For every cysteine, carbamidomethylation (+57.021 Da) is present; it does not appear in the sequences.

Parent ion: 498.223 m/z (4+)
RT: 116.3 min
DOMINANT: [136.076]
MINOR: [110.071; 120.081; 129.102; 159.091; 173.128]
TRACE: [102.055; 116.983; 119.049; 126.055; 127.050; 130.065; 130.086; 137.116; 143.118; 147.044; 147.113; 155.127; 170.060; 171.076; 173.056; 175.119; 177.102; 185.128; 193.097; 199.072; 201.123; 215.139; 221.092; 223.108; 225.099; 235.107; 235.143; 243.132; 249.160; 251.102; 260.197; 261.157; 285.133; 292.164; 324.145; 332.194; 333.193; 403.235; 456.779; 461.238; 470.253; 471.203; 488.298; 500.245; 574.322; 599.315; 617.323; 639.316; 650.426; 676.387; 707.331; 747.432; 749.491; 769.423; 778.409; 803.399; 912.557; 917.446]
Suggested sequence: YGDN[+0.9840]NHSQGVNWFHWK [outside chance, 35%] / YGDNN[+0.9840]HSQGVNWFHWK [outside chance, 35%] / YGDNNHSQ[+0.9840]GVNWFHWK [outside chance, 20%]
Positional isomers that this scan does not fully resolve.
Observed mass: 1988.863 Da
Assignments (top candidate): 136.08 (imm Y), 120.08 (imm F), 110.07 (imm H), 129.10 (y(1)-H2O), 159.09 (imm W), 147.11 (y(1)), 333.19 (y(2)), 617.32 (y(4)), 130.09 (y(1)-NH3), 470.25 (y(3)), 917.45 (y(6)), 324.15 (internal HW), 500.25 (y(7)-NH3++), 285.13 (internal FH), 193.10 (a(2)), 221.09 (b(2)), 225.10 (internal HS), 803.40 (y(5)), 173.06 (internal GD)

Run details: The origin of the sample is Homo sapiens. Digestion of the proteins employed trypsin. Precursors were fragmented using HCD.